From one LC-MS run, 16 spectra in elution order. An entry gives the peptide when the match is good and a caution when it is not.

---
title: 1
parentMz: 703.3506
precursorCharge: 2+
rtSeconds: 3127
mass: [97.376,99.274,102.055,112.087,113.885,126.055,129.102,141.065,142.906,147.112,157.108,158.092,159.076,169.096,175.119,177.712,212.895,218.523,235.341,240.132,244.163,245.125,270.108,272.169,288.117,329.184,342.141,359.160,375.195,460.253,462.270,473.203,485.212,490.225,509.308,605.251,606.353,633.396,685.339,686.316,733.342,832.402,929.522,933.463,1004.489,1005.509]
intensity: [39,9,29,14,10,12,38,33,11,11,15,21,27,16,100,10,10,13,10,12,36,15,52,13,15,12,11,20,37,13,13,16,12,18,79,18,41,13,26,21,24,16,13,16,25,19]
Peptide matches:
1. ASEIATVKDDAER via the M+1 peak, probability 99%
PTMs: none
Chemical formula: C57H97N17O24
Theoretical neutral mass: 1403.6892 Da
Explained intensity: 46%
Cleavages seen: 10 of 12
Ion assignments: 175.12 = y1, 270.11 = b3-H2O, 375.20 = y3, 141.07 = b2-H2O, 102.06 = E immonium, 159.08 = b2, 1004.49 = y9, 733.34 = y6, 158.09 = y1-NH3, 490.23 = y4, 605.25 = y5, 473.20 = y4-NH3, 832.40 = y7, 933.46 = y8, 288.12 = b3, 157.11 = y1-H2O, 112.09 = R-NH3 immonium

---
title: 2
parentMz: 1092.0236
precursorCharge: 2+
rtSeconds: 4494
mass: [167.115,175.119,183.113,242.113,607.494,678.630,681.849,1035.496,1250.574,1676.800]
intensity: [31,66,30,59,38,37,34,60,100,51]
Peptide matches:
1. ATSFVGAGQLSQSQSQSQSQR via the M+1 peak, probability 60%
2. something unlisted, probability 40%
Ion assignments: 1250.57 = y11, 175.12 = y1, 1035.50 = y9, 242.11 = b3-H2O, 1676.80 = y16

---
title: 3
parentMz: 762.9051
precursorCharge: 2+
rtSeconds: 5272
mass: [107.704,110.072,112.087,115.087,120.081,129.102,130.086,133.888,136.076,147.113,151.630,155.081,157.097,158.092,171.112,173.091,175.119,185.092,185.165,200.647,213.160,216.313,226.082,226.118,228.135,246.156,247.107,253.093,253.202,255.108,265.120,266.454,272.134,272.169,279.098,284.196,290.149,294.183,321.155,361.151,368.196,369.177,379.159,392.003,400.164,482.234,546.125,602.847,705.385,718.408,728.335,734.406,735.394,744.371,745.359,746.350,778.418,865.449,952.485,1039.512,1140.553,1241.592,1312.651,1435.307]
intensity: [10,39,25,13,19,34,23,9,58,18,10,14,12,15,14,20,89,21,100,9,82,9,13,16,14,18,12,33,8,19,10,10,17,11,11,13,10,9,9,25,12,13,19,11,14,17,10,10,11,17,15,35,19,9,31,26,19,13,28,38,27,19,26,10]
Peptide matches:
1. LVATTSSSGQAYIAR, probability 99%
PTMs: none
Chemical formula: C65H109N19O23
Theoretical neutral mass: 1523.7944 Da
Precursor error: +0.8 ppm
Explained intensity: 46%
Cleavages seen: 9 of 14
Ion assignments: 185.17 = a2, 175.12 = y1, 213.16 = b2, 136.08 = Y immonium, 1039.51 = y10, 952.49 = y9, 1140.55 = y11, 1312.65 = y13, 112.09 = R-NH3 immonium, 173.09 = internal-AT, 778.42 = y7, 1241.59 = y12, 246.16 = y2, 158.09 = y1-NH3, 155.08 = internal-AT-H2O, 171.11 = internal-VA, 284.20 = b3, 865.45 = y8

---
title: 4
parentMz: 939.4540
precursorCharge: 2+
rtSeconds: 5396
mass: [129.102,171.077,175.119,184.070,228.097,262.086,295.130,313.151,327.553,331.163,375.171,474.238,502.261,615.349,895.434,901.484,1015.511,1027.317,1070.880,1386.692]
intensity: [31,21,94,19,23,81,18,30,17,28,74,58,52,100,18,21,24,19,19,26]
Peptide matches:
1. STGSGTGSGAVDVADLPTER via the M+1 peak, probability 90%
PTMs: none
Chemical formula: C75H125N23O33
Theoretical neutral mass: 1875.8810 Da
Explained intensity: 46%
Cleavages seen: 6 of 19
From protein: Protein kinase domain-containing protein (CHLRE_14g626466v5, A0A2K3CYC2)
Ion assignments: 615.35 = y5, 175.12 = y1, 502.26 = y4, 1386.69 = y14, 1015.51 = y9, 228.10 = b3-H2O, 171.08 = b2-H2O, 895.43 = y19²⁺

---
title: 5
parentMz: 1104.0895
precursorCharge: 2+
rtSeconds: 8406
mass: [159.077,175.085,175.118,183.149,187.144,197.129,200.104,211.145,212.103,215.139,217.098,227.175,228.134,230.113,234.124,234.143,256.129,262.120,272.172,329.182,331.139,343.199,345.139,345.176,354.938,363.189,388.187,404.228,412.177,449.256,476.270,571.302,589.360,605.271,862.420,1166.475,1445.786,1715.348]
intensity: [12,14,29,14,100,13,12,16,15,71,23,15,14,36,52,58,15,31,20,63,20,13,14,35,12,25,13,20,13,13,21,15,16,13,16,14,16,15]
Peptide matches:
1. TINFSAQTQAVDTQLLIESK, probability 90%
PTMs: none
Chemical formula: C96H159N25O34
Theoretical neutral mass: 2206.1481 Da
Precursor error: +7.4 ppm
Explained intensity: 68%
Cleavages seen: 7 of 19
From protein: AAA+ ATPase domain-containing protein (CHLRE_14g627576v5, A0A2K3CYE9)
Ion assignments: 187.14 = a2, 215.14 = b2, 329.18 = b3, 234.14 = y2, 234.12 = internal-NF-CO, 230.11 = internal-QT, 345.18 = y3-H2O, 262.12 = internal-NF, 363.19 = y3, 476.27 = y4, 589.36 = y5, 1445.79 = y13, 212.10 = internal-QT-H2O, 227.18 = internal-LL, 345.14 = internal-DTQ, 228.13 = internal-IN, 343.20 = internal-TQL, 197.13 = b2-H2O, 200.10 = internal-AQ, 159.08 = internal-SA

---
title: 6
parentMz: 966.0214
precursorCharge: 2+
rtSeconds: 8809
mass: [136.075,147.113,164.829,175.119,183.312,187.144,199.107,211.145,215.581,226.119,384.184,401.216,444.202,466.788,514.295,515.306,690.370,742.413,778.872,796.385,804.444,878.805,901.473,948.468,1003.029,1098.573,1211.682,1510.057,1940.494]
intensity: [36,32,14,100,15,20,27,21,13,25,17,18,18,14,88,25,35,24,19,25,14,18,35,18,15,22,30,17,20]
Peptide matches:
1. FKSENILNLELDLPER via the M+1 peak, probability 85%
2. something unlisted, probability 15%
PTMs: none
Chemical formula: C86H140N22O28
Theoretical neutral mass: 1929.0207 Da
Explained intensity: 39%
Cleavages seen: 6 of 15
Ion assignments: 175.12 = y1, 514.30 = y4, 1211.68 = y10, 742.41 = y6, 1098.57 = y9, 401.22 = y3, 384.18 = y3-NH3

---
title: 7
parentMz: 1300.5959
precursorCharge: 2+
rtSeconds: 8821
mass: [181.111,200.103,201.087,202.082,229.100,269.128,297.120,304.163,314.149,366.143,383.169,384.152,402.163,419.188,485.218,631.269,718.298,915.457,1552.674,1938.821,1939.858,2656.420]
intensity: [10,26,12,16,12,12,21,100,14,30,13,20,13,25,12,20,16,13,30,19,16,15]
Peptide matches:
1. QANSFLGAEEPMMTVQFSPDDER via the M+1 peak, probability 85%
2. something unlisted, probability 15%
PTMs: none
Chemical formula: C110H167N29O40S2
Theoretical neutral mass: 2598.1367 Da
Explained intensity: 77%
Cleavages seen: 8 of 22
From protein: Ion transport domain-containing protein (CHLRE_10g434600v5, A0A2K3DA34)
Ion assignments: 304.16 = y2, 1552.67 = y13, 200.10 = b2, 419.19 = y3, 297.12 = b3-NH3, 631.27 = y5, 384.15 = b4-NH3, 1938.82 = y17, 718.30 = y6, 202.08 = internal-NS, 314.15 = b3, 383.17 = b4-H2O, 402.16 = y3-NH3, 201.09 = internal-AE, 229.10 = internal-PM

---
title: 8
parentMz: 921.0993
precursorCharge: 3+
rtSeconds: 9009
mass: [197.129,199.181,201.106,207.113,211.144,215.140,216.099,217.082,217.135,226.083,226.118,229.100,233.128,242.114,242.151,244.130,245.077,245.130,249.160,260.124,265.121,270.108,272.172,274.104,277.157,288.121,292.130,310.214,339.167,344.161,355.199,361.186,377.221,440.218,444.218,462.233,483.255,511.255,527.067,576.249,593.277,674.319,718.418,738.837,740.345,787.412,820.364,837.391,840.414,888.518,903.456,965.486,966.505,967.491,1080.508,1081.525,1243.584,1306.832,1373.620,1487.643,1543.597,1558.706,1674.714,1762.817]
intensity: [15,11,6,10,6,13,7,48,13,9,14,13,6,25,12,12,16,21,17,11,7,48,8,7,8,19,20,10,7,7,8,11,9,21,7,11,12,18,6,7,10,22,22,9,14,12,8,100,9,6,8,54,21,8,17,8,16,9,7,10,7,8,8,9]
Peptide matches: none found

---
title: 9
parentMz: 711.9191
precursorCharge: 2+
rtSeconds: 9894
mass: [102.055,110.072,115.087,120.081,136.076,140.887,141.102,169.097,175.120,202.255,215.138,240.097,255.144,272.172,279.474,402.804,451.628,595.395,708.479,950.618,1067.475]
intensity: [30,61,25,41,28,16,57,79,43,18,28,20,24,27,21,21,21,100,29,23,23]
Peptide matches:
1. AMPATELIPLLPR via the M+1 peak, probability 90%
PTMs: none
Chemical formula: C65H112N16O17S
Theoretical neutral mass: 1420.8112 Da
Explained intensity: 34%
Cleavages seen: 4 of 12
Ion assignments: 595.40 = y5, 175.12 = y1, 102.06 = E immonium, 708.48 = y6, 272.17 = y2, 255.14 = y2-NH3

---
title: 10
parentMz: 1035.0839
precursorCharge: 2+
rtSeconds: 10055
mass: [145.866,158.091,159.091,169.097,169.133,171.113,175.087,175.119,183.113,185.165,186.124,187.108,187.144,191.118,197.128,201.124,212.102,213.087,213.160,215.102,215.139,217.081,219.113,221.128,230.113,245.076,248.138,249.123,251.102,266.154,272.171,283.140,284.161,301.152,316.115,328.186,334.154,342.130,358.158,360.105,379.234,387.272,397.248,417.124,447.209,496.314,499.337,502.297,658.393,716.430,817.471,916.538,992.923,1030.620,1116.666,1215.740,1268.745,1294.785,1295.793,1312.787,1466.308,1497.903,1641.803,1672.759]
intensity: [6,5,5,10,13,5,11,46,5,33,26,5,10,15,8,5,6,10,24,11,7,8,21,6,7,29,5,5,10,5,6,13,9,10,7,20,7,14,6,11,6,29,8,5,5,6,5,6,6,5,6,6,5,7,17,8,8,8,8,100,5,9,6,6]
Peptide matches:
1. IVDEDGKPVSIVTLTDVLR, probability 99%
PTMs: none
Chemical formula: C91H157N23O31
Theoretical neutral mass: 2068.1416 Da
Precursor error: +5.6 ppm
Explained intensity: 68%
Cleavages seen: 12 of 18
From protein: CBS domain-containing protein (CHLRE_12g528000v5, A8J5B8)
Ion assignments: 1312.79 = y12, 175.12 = y1, 185.17 = a2, 387.27 = y3, 245.08 = internal-DE, 186.12 = internal-GK, 213.16 = b2, 328.19 = b3, 1116.67 = y10, 169.13 = internal-PV-CO, 215.10 = internal-VD, 360.11 = internal-DED, 169.10 = internal-VS-H2O, 187.14 = internal-TL-CO, 301.15 = internal-DGK, 284.16 = internal-PVS, 1497.90 = y14, 217.08 = internal-TD, 1295.79 = y12-H2O+i, 1215.74 = y11, 1294.79 = y12-H2O, 197.13 = internal-PV, 215.14 = internal-TL, 916.54 = y8, 496.31 = internal-PVSIV, 502.30 = y4, 817.47 = y7, 716.43 = y6, 417.12 = internal-DEDG, 201.12 = internal-SI, 187.11 = internal-VS, 183.11 = internal-SI-H2O, 158.09 = y1-NH3

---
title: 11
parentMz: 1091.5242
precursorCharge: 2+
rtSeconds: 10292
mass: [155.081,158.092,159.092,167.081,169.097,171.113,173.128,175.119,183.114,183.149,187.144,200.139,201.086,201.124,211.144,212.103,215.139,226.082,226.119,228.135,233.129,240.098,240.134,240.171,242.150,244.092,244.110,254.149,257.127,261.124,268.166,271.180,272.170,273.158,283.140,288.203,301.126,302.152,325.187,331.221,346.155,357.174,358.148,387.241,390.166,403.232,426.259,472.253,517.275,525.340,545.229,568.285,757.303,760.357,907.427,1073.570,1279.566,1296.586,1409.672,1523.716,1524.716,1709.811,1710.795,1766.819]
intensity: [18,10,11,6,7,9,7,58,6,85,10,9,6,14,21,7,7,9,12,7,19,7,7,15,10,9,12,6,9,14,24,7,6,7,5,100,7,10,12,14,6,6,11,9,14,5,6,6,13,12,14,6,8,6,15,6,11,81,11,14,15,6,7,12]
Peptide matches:
1. FGPIGWNIPYEFNENDLR via the M+1 peak, probability 99%
PTMs: none
Chemical formula: C102H141N25O29
Theoretical neutral mass: 2180.0327 Da
Explained intensity: 72%
Cleavages seen: 12 of 17
Ion assignments: 288.20 = y2, 183.15 = internal-PI-CO, 1296.59 = y10, 175.12 = y1, 268.17 = internal-GPI, 211.14 = internal-PI, 233.13 = internal-PY-CO, 155.08 = internal-GP, 1524.72 = y12+i, 907.43 = y7, 261.12 = internal-PY, 390.17 = internal-PYE, 1523.72 = y12, 517.28 = y4, 1766.82 = y14, 244.11 = internal-GW, 325.19 = internal-NIP, 159.09 = W immonium, 1279.57 = y10-NH3, 1409.67 = y11, 302.15 = b3, 158.09 = y1-NH3, 244.09 = internal-NE, 200.14 = internal-NI-CO, 226.08 = internal-NE-H2O, 171.11 = internal-IG, 228.14 = internal-NI, 271.18 = y2-NH3, 568.29 = internal-PIGWN, 760.36 = y6, 472.25 = b5, 1709.81 = y13, 403.23 = y3

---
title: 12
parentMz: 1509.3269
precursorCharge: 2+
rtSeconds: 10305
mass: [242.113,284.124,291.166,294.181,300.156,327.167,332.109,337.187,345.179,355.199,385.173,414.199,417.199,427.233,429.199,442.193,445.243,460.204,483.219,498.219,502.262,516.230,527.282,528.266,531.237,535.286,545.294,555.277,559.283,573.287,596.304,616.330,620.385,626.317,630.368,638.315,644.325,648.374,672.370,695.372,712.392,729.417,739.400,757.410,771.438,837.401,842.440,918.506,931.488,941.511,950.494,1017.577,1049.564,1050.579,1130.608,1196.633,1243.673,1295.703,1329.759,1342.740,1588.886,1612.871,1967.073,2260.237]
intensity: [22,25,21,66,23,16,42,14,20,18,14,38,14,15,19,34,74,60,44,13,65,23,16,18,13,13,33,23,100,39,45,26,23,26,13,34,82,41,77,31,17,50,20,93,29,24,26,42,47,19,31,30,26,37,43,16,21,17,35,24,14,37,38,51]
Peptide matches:
1. KSEDIALPPVPGSLPADAQIVFVLGGPGSGK via the M+1 peak, probability 99%
PTMs: none
Chemical formula: C137H222N34O42
Theoretical neutral mass: 3015.6281 Da
Explained intensity: 70%
Cleavages seen: 16 of 30
From protein: adenylate kinase (CHLRE_01g029750v5, A0A2K3E6L7)
Ion assignments: 559.28 = y7, 757.41 = b7, 644.33 = b6, 672.37 = y8, 445.24 = y5, 294.18 = internal-PPV, 502.26 = y6, 460.20 = b4, 2260.24 = y24, 729.42 = a7, 596.30 = internal-PADAQI, 483.22 = internal-PADAQ, 918.51 = y10, 332.11 = internal-SED, 573.29 = b5, 1967.07 = y21, 1050.58 = b10, 1612.87 = y17, 1329.76 = y14, 442.19 = b4-H2O, 545.29 = a5, 1017.58 = y11, 771.44 = y9, 616.33 = a6, 626.32 = b6-H2O, 284.12 = internal-PAD, 555.28 = b5-H2O, 300.16 = internal-DIA, 242.11 = internal-PGS, 291.17 = y3, 345.18 = b3, 739.40 = b7-H2O, 429.20 = internal-EDIA, 355.20 = internal-PGSL, 327.17 = b3-H2O, 427.23 = y5-H2O, 535.29 = internal-PPVPGS

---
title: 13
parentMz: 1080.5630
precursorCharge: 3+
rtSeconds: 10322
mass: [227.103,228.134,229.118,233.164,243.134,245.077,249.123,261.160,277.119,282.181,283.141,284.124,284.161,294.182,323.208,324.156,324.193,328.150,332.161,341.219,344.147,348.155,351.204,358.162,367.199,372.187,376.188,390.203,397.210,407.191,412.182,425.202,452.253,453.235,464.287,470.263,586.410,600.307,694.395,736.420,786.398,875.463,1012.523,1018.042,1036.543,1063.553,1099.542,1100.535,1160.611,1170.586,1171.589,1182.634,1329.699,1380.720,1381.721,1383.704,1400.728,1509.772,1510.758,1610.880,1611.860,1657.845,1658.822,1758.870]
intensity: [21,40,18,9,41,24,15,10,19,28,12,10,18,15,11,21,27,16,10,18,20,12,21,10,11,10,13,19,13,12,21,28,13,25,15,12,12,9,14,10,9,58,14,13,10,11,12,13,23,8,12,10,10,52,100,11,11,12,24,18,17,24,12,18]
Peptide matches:
1. QVLEFIDEVMPPETPLAFGLHPNAEIGFK via the M+1 peak, probability 90%
PTMs: none
Chemical formula: C151H228N34O43S
Theoretical neutral mass: 3237.6420 Da
Explained intensity: 46%
Cleavages seen: 13 of 28
Ion assignments: 875.46 = y8, 228.13 = b2, 282.18 = internal-PLA, 425.20 = internal-PPET, 324.19 = b3-NH3, 453.24 = b4-NH3, 324.16 = internal-PPE, 351.20 = y3, 412.18 = internal-PNAE, 344.15 = internal-DEV, 390.20 = internal-LEF, 1610.88 = y15, 341.22 = b3, 328.15 = internal-PET, 294.18 = y2, 464.29 = y4, 1012.52 = y9, 452.25 = b4-H2O, 376.19 = internal-FID, 1018.04 = y19²⁺, 283.14 = internal-PNA, 470.26 = b4, 323.21 = b3-H2O, 1400.73 = y13, 1383.70 = y13-NH3, 358.16 = internal-IDE, 1182.63 = y11, 1329.70 = y12, 600.31 = b5-NH3

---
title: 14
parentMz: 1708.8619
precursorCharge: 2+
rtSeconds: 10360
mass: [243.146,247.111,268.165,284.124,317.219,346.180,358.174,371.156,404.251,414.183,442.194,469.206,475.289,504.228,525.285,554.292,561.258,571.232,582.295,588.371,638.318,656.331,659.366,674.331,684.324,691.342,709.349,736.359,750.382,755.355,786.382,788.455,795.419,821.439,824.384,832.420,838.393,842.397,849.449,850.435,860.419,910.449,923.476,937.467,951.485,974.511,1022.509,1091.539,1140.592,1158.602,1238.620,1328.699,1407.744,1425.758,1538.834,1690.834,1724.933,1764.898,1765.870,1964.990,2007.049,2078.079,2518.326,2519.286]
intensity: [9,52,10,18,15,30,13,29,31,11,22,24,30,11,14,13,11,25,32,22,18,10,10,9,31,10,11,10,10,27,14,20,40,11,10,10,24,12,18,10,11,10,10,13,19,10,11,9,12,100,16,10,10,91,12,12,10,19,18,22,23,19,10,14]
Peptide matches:
1. VM(+15.99)VWGPAGMFLGFPGEGQLPGLPSGEAELASLGK via the M+1 peak, probability 85%
2. something unlisted, probability 15%
PTMs: oxidation on M2
Chemical formula: C156H239N37O45S2
Theoretical neutral mass: 3414.6992 Da
Explained intensity: 51%
Cleavages seen: 13 of 33
From protein: Flagellar associated protein (CHLRE_14g614850v5, A0A2K3CXH6)
Ion assignments: 1158.60 = y12, 1425.76 = y15, 247.11 = b2, 404.25 = y4, 346.18 = b3, 475.29 = y5, 371.16 = internal-PSGE, 571.23 = internal-PSGEAE, 469.21 = internal-PGEGQ, 2007.05 = y21, 588.37 = y6, 442.19 = internal-PSGEA, 788.46 = y8, 284.12 = internal-PGE, 317.22 = y3, 525.29 = b5-CH4SO, 1538.83 = y16, 1140.59 = y12-H2O, 504.23 = internal-PAGMF, 1407.74 = y15-H2O, 268.17 = internal-LPG, 974.51 = y10, 1328.70 = y14

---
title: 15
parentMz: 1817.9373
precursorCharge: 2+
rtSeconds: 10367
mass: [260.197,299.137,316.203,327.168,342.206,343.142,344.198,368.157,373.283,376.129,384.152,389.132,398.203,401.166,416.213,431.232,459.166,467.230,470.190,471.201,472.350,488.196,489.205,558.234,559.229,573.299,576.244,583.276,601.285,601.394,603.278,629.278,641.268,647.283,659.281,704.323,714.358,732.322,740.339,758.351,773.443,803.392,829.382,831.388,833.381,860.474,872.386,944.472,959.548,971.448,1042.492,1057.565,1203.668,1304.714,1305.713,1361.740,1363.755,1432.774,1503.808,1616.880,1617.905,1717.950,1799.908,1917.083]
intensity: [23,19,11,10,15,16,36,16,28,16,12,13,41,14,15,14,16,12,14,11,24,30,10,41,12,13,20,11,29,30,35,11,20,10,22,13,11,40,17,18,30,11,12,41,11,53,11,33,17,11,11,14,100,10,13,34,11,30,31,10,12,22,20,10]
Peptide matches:
1. TVSGAC(+57.02)TVASDATGYYLVVTLAAGTPFVSGDEVLIK via the M+2 peak, probability 90%
PTMs: carbamidomethylation on C6
Chemical formula: C162H258N38O54S
Theoretical neutral mass: 3631.8331 Da
Explained intensity: 59%
Cleavages seen: 16 of 35
Ion assignments: 1203.67 = y11, 860.47 = y8, 558.23 = b6-H2O, 398.20 = b5-H2O, 344.20 = internal-PFV, 603.28 = internal-PFVSGD, 1361.74 = y13, 1503.81 = y15, 773.44 = y7, 1432.77 = y14, 601.39 = y5, 373.28 = y3, 472.35 = y4, 260.20 = y2, 1717.95 = y17, 659.28 = b7-H2O, 576.24 = b6, 758.35 = b8-H2O, 959.55 = y9, 376.13 = internal-SGAC(+57.02), 342.21 = internal-EVL, 416.21 = b5, 401.17 = internal-GDEV, 431.23 = internal-PFVS, 1305.71 = y12+i, 389.13 = internal-SGDE, 829.38 = b9-H2O, 327.17 = b4-H2O, 1304.71 = y12, 1616.88 = y16

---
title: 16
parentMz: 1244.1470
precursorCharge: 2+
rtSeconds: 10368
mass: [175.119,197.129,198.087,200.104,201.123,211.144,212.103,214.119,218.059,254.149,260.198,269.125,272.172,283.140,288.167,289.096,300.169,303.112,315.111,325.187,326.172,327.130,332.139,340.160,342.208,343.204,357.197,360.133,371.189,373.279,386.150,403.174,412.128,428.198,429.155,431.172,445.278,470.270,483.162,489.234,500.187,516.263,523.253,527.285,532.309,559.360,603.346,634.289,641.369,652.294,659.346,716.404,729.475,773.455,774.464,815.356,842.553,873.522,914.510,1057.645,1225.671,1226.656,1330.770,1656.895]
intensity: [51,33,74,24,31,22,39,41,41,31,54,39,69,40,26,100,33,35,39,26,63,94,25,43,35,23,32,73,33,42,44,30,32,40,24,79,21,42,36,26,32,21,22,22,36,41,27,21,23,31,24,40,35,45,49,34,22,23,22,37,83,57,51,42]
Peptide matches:
1. GC(+57.02)AAAISAQPNDPVEYLGLWLLK via the M+1 peak, probability 95%
PTMs: carbamidomethylation on C2
Chemical formula: C113H176N28O33S
Theoretical neutral mass: 2485.2675 Da
Explained intensity: 39%
Cleavages seen: 11 of 22
From protein: Flagellar radial spoke protein 2 (RSP2, Q6UBQ3)
Ion assignments: 289.10 = b3, 327.13 = internal-PND, 431.17 = b5, 360.13 = b4, 326.17 = internal-PVE, 260.20 = y2, 1330.77 = y11, 340.16 = internal-QPN, 1656.90 = y14, 373.28 = y3, 218.06 = b2, 559.36 = y4, 214.12 = internal-AAA, 303.11 = internal-C(+57.02)AA, 729.48 = y6, 652.29 = internal-PNDPVE, 403.17 = a5, 489.23 = internal-PVEY, 332.14 = a4, 523.25 = internal-PNDPV, 842.55 = y7

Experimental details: The sample was prepared from Chlamydomonas reinhardtii. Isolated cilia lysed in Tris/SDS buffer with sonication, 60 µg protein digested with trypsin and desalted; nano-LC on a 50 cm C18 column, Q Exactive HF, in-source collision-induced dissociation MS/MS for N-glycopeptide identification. The protease here was trypsin. Acquisition: HCD on Q Exactive HF.